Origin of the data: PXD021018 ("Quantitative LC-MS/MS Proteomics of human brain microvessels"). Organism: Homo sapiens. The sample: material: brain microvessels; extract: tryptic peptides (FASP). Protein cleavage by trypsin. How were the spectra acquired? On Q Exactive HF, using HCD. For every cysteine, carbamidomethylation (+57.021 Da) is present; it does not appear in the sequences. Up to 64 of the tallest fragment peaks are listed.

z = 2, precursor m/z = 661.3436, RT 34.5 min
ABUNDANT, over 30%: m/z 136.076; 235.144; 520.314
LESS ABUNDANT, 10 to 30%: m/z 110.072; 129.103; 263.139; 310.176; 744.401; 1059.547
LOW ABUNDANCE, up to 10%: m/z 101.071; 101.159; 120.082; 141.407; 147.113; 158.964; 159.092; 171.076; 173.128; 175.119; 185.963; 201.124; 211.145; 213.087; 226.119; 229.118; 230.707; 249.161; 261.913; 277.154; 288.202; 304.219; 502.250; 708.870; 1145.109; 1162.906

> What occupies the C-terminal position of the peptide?
Lysine, i.e. K.

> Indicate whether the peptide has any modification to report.
Negative.

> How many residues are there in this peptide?
11 residues.

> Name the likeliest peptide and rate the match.
YVDSISHPLYK
Chance of being right: 99%

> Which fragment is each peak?
136.08: immonium Y
235.14: a2
520.31: y4
1059.55: y9
310.18: y2
110.07: immonium H
744.40: y6
129.10: y1-H2O
263.14: b2
147.11: y1
249.16: LY-CO internal
277.15: LY internal
201.12: SI internal
173.13: SI-CO internal
211.15: PL internal

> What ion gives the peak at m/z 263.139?
The annotation at m/z 263.139 is b2, which stands for the first 2 residues (YV), charge 1+.

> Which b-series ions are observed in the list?
b2.

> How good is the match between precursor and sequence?
The m/z should be 661.3430 in theory, so the error is +0.9 ppm.